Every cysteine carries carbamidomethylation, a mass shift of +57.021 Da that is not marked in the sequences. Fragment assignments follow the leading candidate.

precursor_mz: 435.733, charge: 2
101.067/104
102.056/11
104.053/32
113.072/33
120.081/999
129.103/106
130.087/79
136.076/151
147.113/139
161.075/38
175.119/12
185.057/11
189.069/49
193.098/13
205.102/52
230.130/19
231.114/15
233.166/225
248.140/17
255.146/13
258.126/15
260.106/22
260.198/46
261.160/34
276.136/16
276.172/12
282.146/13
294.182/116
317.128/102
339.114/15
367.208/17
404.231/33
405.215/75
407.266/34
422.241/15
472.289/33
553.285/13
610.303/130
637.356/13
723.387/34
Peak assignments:
y1 147.11
y2 294.18
y3 422.24
y4 553.29
y5 610.30
y6 723.39
b2 261.16
y1-H2O 129.10
y1-NH3 130.09
y2-H2O 276.17
y3-H2O 404.23
y3-NH3 405.22
a2 233.17
int. GM-CO 161.08
int. GM 189.07
int. QF-CO 248.14
int. MQ 260.11
int. QF 276.14
int. GMQ 317.13
imm M 104.05
imm F 120.08
Ranking:
* FLGMQFK, probability 99%
Molecular formula: C42H63N9O9S
Calculated mass: 869.4469 Da
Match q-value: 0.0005
Protein match: Flagellar filament outer layer protein FlaA (HMPREF9195_00014, A0AA87NNU0)
Precursor neutral mass: 869.451 Da

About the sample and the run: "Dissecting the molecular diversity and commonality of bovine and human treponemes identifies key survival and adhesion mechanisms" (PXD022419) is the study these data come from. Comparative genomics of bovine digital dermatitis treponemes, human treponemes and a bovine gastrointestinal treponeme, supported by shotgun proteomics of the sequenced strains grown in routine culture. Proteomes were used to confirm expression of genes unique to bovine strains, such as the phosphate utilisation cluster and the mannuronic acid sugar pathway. Recorded for this sample: organism: Treponema sp. T19; material: cell pellet. Proteins were digested with trypsin. Acquisition was done on Q Exactive.